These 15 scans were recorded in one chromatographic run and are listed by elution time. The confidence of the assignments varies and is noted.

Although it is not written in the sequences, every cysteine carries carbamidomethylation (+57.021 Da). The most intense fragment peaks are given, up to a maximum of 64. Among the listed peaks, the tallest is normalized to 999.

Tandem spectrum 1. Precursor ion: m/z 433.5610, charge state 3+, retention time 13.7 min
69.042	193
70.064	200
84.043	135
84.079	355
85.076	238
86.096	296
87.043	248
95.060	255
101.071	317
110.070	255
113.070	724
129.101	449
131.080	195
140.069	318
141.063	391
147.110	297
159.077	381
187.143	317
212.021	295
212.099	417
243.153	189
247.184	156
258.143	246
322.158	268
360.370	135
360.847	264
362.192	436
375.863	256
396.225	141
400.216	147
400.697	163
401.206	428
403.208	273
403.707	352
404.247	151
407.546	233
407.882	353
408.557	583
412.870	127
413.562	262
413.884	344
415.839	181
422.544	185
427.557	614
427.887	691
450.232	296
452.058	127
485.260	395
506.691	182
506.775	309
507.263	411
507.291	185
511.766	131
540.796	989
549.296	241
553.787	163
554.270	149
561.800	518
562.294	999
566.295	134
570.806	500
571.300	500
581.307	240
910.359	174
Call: GTQLVHSEK[+43.0058]EK
Estimated probability: 55%
Competing matches: GTQLVHSEKEK[+43.0058] [15%]
Same sequence; the site is what is uncertain.
Annotated peaks for the leading candidate: y6^2+ at 400.697, y7^2+ at 450.232, y8^2+ at 506.775, y9^2+ at 570.806, b2 at 159.077, b4 at 400.216, b7^2+ at 362.192, y1-H2O at 129.101, y2-H2O at 258.143, y9-H2O^2+ at 561.800, y9-NH3^2+ at 562.294, a2 at 131.080, prec-H2O^3+ at 427.557, prec-NH3^3+ at 427.887, L/I immonium at 86.096, Q immonium at 101.071, H immonium at 110.070

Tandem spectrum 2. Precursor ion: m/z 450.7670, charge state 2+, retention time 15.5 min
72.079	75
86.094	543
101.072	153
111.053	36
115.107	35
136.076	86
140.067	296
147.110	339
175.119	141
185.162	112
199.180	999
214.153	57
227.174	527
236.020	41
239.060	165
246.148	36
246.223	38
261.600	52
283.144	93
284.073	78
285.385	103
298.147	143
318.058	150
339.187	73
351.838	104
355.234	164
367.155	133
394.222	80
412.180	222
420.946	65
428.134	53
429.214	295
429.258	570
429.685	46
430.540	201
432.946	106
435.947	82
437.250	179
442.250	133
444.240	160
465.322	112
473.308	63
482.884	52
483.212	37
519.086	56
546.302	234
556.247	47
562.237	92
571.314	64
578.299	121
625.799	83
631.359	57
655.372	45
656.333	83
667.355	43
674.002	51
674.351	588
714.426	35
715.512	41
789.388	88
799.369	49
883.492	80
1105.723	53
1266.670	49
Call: LIQEK[+43.0058]AR
Estimated probability: 70%
Competing matches: ILGAENKR [15%]
Another sequence also explains some of the peaks.
Annotated peaks for the leading candidate: y1 at 175.119, y4 at 546.302, y5 at 674.351, y6^2+ at 394.222, b2 at 227.174, b3 at 355.234, b5 at 655.372, y5-H2O at 656.333, a2 at 199.180, prec-NH3^2+ at 442.250, L/I immonium at 86.094

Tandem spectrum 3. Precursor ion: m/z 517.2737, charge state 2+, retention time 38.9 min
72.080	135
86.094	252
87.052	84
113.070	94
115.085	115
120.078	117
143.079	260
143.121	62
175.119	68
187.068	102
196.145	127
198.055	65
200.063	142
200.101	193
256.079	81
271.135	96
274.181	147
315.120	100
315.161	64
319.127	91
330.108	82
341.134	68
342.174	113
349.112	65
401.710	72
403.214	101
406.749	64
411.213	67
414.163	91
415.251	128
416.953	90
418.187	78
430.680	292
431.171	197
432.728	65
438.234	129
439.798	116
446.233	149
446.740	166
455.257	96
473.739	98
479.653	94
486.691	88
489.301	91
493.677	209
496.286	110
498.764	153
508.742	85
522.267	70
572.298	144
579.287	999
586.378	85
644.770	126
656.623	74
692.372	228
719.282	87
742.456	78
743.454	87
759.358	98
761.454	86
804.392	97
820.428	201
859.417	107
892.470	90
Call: AAAQIGEAFR
Estimated probability: 99%
Elemental formula: C45H72N14O14; Bond coverage: 6 of 9; Protein: glycine--tRNA ligase (L484_013137, W9RM55); Peptide ends: one end was not made by the enzyme
Annotated peaks: y1 at 175.119, y4 at 522.267, y5 at 579.287, y6 at 692.372, y7 at 820.428, y8^2+ at 446.233, b2 at 143.079, b4 at 342.174, b5 at 455.257, b9 at 859.417, y7-H2O^2+ at 401.710, b5-NH3 at 438.234, a2 at 115.085, L/I immonium at 86.094, F immonium at 120.078

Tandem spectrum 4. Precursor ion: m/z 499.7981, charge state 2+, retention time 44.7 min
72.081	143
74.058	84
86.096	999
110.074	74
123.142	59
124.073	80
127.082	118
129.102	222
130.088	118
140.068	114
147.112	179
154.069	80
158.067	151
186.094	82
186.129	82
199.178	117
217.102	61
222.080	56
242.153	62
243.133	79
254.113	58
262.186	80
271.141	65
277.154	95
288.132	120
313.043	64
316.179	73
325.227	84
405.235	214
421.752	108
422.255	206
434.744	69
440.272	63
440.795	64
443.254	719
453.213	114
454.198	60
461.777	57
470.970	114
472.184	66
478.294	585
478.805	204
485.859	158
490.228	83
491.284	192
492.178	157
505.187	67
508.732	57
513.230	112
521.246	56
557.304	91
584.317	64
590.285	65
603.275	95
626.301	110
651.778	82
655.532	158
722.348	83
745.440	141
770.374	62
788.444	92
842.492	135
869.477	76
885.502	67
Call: IPDK[+43.0058]EILK
Estimated probability: 35%
Annotated peaks: y1 at 147.112, y6 at 788.444, y7 at 885.502, y7^2+ at 443.254, y1-H2O at 129.102, y1-NH3 at 130.088, y7-NH3^2+ at 434.744, prec-NH3^2+ at 491.284, int(PDK[+43.0058]E) at 513.230, L/I immonium at 86.096

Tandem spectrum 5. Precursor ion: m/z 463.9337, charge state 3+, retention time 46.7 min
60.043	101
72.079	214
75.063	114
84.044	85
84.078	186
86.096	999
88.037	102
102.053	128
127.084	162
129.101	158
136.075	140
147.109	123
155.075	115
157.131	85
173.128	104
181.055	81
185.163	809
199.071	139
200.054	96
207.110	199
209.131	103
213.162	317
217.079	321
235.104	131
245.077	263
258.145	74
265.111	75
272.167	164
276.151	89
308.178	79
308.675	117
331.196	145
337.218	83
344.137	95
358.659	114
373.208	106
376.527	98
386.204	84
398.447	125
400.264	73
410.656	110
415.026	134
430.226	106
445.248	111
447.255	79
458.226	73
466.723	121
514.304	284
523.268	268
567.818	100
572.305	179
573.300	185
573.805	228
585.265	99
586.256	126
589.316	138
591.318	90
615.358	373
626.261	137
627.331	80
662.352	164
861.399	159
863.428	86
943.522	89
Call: VIYASQLTAK[+43.0058]PR
Estimated probability: 40%
Competing matches: VIYASQITAK[+43.0058]PR [40%]
The sequence fits with Ile and with Leu.
Annotated peaks for the leading candidate: y2 at 272.167, y4 at 514.304, y5 at 615.358, y5^2+ at 308.178, y8 at 943.522, y10^2+ at 589.316, b2 at 213.162, b4 at 447.255, b6 at 662.352, a2 at 185.163, int(SQLT) at 430.226, S immonium at 60.043, V immonium at 72.079, Q-NH3 immonium at 84.044, L/I immonium at 86.096, Y immonium at 136.075

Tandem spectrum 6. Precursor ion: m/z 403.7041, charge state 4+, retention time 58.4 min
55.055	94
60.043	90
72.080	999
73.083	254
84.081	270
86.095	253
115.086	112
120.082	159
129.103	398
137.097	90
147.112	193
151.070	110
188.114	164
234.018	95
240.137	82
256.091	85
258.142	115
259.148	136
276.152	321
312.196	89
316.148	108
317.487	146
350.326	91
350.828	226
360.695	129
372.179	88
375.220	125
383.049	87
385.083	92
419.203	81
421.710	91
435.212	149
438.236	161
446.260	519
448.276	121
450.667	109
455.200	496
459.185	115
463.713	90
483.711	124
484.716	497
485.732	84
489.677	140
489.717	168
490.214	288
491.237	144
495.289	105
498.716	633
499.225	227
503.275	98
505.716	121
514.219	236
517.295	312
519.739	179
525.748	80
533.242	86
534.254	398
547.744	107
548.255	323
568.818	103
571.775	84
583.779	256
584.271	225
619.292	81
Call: GVTTIIGGGDSVAAVEK with a calcium ion in place of two protons (+37.947 Da) (unlocalised)
Estimated probability: 40%
Annotated peaks: y1 at 147.112, y2 at 276.152, y3 at 375.220, y3^2+ at 188.114, y4 at 446.260, y5 at 517.295, y5^2+ at 259.148, y11^2+ at 514.219, b3 at 258.142, b3-H2O at 240.137, a2 at 129.103, S immonium at 60.043, V immonium at 72.080, K-NH3 immonium at 84.081, L/I immonium at 86.095

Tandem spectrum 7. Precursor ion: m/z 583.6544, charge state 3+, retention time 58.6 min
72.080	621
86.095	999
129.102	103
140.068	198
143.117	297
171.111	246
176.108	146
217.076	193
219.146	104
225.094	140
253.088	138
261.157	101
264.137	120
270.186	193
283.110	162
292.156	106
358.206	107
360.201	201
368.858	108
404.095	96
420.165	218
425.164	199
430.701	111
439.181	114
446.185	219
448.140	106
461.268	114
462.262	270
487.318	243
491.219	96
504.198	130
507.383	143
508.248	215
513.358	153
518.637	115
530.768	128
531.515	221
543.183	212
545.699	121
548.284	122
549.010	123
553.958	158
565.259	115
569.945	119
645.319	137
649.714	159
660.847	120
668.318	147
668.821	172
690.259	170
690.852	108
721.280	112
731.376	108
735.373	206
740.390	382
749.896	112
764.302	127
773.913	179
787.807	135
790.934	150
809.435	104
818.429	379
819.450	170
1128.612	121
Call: LGVVN[+0.9840]HVVEEGQLLNK
Estimated probability: 55%
Annotated peaks: y2 at 261.157, y4 at 487.318, y10 at 1128.612, y12^2+ at 690.852, y13^2+ at 740.390, y15^2+ at 818.429, b2 at 171.111, b8 at 819.450, y1-H2O at 129.102, y13-H2O^2+ at 731.376, y15-H2O^2+ at 809.435, b10-NH3^2+ at 530.768, a2 at 143.117, V immonium at 72.080, L/I immonium at 86.095

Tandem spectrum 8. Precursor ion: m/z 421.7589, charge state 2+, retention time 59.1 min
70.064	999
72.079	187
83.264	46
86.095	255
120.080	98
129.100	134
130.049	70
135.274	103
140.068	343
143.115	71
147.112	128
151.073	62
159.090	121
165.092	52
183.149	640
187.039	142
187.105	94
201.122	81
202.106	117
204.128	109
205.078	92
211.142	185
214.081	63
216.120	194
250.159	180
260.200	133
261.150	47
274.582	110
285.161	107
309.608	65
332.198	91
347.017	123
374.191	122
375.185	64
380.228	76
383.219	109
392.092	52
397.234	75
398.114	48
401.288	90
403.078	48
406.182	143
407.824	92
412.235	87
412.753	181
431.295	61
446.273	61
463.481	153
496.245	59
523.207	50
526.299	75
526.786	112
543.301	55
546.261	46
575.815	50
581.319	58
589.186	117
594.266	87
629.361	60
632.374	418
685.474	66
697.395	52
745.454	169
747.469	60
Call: PISVWIK
Estimated probability: 80%
Annotated peaks: y1 at 147.112, y3 at 446.273, y5 at 632.374, y6 at 745.454, b2 at 211.142, y1-H2O at 129.100, a2 at 183.149, prec-H2O^2+ at 412.753, int(SV) at 187.105, int(IS) at 201.122, P immonium at 70.064, V immonium at 72.079, L/I immonium at 86.095, W immonium at 159.090

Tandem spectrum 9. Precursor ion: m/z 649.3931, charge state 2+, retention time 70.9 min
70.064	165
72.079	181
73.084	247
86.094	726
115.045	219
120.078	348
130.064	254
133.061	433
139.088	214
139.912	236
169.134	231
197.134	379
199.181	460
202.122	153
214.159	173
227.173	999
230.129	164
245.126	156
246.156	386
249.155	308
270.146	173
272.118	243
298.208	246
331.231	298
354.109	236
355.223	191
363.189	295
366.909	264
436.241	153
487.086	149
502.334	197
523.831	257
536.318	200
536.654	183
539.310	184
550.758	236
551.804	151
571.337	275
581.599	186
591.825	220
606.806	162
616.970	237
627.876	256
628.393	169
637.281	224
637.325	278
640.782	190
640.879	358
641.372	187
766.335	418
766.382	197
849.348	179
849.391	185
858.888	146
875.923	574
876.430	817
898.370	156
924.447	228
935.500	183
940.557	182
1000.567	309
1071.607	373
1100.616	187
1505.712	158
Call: unknown

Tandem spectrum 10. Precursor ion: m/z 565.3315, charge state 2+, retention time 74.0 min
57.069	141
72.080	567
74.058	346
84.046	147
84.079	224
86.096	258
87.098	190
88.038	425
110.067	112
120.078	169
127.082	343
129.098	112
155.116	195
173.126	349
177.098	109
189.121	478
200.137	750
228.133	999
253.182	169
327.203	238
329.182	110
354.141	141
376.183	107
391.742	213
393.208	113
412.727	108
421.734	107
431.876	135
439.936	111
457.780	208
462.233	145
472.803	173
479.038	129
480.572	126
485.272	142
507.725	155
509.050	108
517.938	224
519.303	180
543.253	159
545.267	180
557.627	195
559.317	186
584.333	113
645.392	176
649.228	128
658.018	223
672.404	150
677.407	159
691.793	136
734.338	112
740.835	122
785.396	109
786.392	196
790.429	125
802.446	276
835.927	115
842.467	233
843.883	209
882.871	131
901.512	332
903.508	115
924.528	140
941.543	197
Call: TVGAGVVSK[+43.0058]VLG
Estimated probability: 40%
Annotated peaks: y2 at 189.121, y6 at 645.392, b4 at 329.182, b6 at 485.272, b7 at 584.333, b9 at 842.467, b9^2+ at 421.734, b10 at 941.543, b9-H2O^2+ at 412.727, b10-NH3 at 924.528, b11-NH3^2+ at 519.303, a2 at 173.126, int(VGA) at 228.133, int(AGVV) at 327.203, V immonium at 72.080, L/I immonium at 86.096

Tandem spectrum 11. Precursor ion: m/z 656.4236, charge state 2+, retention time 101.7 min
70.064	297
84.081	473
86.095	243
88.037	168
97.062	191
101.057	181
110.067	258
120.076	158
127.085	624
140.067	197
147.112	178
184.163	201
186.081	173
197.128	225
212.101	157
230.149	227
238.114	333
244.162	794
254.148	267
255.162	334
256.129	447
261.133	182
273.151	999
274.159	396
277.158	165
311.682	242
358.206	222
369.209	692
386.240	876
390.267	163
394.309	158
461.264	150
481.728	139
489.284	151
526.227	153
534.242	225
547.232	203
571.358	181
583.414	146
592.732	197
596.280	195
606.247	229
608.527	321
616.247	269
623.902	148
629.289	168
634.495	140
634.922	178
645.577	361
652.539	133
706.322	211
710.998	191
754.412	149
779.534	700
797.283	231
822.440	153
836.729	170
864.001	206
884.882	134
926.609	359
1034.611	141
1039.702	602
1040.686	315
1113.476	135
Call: TK[+43.0058]LFPVILLPK
Estimated probability: 90%
Elemental formula: C65H110N14O14; Bond coverage: 6 of 10; Protein: Adenosine kinase (L484_013051, W9SI26)
Annotated peaks: y1 at 147.112, y2 at 244.162, y5 at 583.414, y7 at 779.534, y7^2+ at 390.267, y8 at 926.609, y9 at 1039.702, b2 at 273.151, b3 at 386.240, b2-NH3 at 256.129, b3-NH3 at 369.209, P immonium at 70.064, K-NH3 immonium at 84.081, L/I immonium at 86.095

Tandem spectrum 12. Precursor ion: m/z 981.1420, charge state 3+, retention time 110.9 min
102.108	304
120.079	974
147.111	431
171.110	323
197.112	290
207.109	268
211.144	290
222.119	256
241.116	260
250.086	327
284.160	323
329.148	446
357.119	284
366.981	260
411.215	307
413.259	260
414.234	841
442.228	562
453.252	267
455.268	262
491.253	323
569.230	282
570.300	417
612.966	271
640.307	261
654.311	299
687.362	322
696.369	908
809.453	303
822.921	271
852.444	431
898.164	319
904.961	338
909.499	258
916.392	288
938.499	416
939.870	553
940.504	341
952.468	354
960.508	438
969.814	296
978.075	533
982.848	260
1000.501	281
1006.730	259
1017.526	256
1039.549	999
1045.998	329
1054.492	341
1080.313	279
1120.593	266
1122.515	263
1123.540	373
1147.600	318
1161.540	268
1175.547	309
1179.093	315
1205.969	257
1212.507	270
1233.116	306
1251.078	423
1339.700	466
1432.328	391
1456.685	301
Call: GLN[+0.9840]GVPDVVECSFVQSNVTELPFFASK
Estimated probability: 85%
Elemental formula: C132H201N31O43S; Bond coverage: 10 of 26; Protein: Malate dehydrogenase (L484_018688, W9S9W9)
Annotated peaks: y1 at 147.111, y6 at 696.369, y7 at 809.453, y8 at 938.499, y9 at 1039.549, y12 at 1339.700, b2 at 171.110, b5 at 442.228, b7 at 654.311, b9 at 852.444, y10-H2O at 1120.593, b14-H2O at 1456.685, a5 at 414.234, F immonium at 120.079

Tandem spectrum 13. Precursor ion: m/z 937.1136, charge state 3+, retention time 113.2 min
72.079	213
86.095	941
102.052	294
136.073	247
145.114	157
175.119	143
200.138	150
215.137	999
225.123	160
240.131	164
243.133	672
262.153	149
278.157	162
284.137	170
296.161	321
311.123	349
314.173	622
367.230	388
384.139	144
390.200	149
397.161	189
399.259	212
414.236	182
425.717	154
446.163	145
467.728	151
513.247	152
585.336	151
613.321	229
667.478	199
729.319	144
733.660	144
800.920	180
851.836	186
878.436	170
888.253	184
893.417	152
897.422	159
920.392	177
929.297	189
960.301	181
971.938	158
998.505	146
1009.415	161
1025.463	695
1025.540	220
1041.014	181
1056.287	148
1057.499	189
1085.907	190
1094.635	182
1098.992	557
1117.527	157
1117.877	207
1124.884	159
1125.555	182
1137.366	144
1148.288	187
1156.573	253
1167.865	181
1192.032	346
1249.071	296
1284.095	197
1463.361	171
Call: no peptide assigned

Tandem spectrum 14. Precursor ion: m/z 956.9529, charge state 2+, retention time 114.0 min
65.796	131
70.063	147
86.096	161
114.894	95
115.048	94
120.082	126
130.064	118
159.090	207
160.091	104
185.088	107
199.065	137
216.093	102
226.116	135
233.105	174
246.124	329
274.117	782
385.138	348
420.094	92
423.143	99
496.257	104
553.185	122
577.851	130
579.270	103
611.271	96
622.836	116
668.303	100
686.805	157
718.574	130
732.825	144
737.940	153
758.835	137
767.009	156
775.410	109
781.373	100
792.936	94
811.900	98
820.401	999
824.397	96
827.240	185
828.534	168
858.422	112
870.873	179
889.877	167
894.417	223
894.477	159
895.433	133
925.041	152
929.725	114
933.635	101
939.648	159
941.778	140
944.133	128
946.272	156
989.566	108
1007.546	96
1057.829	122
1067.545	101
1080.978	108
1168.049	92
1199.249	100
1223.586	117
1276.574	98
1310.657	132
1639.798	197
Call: SWPDGDFTLLIGDWYK
Estimated probability: 90%
Elemental formula: C92H125N19O26; Bond coverage: 7 of 15; Protein: L-ascorbate oxidase-like protein (L484_013221, W9SSL4); Peptide ends: one end was not made by the enzyme
Annotated peaks: y3 at 496.257, y4 at 611.271, y5 at 668.303, y6 at 781.373, y7 at 894.477, y8 at 1007.546, y14 at 1639.798, y14^2+ at 820.401, b2 at 274.117, y14-NH3^2+ at 811.900, a2 at 246.124, P immonium at 70.063, L/I immonium at 86.096, F immonium at 120.082, W immonium at 159.090

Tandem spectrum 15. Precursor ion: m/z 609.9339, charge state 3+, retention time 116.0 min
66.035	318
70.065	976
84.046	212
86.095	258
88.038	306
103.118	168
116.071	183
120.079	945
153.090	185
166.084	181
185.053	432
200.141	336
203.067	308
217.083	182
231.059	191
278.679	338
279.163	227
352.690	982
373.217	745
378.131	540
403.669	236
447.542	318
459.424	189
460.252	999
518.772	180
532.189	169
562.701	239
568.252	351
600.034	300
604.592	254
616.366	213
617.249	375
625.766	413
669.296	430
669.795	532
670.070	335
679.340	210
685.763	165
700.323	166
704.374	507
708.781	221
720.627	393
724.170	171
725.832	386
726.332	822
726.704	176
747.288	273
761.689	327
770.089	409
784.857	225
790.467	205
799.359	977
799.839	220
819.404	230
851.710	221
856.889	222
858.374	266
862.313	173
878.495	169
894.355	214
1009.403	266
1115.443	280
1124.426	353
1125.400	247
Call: DDFLSDFFDPFSPTR + a sodium ion in place of a proton (+21.982 Da) (site open)
Estimated probability: 90%
Protein: SHSP domain-containing protein (L484_001270, W9T1J8)
Annotated peaks: y3 at 373.217, y4 at 460.252, y6 at 704.374, y6^2+ at 352.690, y7 at 819.404, y10^2+ at 625.766, y11^2+ at 669.296, y12^2+ at 725.832, y13^2+ at 799.359, y14^2+ at 856.889, b2 at 231.059, b3 at 378.131, b7 at 862.313, b8 at 1009.403, b9 at 1124.426, a1 at 88.038, a2 at 203.067, P immonium at 70.065, L/I immonium at 86.095, F immonium at 120.079, y11^2+ isotope at 669.795

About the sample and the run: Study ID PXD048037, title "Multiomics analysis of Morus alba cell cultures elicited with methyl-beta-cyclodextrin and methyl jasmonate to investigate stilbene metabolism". Sampled organism(s): Morus alba. Recorded for this sample: material: suspension culture cells; extract: total protein, phenol extraction, tryptic digest. Proteolysis: trypsin. Peptides were fragmented with CID and the spectra were recorded on 6550 iFunnel Q-TOF LC/MS.